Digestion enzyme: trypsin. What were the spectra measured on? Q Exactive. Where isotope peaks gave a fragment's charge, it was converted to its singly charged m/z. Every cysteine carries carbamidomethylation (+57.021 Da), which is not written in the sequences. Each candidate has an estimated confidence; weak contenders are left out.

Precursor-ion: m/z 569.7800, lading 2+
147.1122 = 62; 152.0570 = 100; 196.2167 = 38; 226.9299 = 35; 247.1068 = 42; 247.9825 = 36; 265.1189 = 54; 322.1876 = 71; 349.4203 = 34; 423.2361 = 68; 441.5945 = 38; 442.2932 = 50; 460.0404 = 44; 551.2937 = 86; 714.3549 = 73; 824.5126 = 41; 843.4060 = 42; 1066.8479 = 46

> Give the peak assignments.
m/z 322.1876: y2
m/z 423.2361: y3
m/z 551.2937: y4
m/z 714.3549: y5
m/z 843.4060: y6

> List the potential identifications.
(pyro)-QAIEYQTFR (high)

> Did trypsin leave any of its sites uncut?
Count: 0.

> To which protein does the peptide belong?
THO complex subunit 2 (thoc-2, Q18033), residues 1053 to 1061.

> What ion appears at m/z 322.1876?
The ion y2 accounts for m/z 322.1876: the last 2 residues (FR), charge 1+.

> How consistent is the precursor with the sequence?
Expected m/z 569.7800; deviation 0.0 ppm.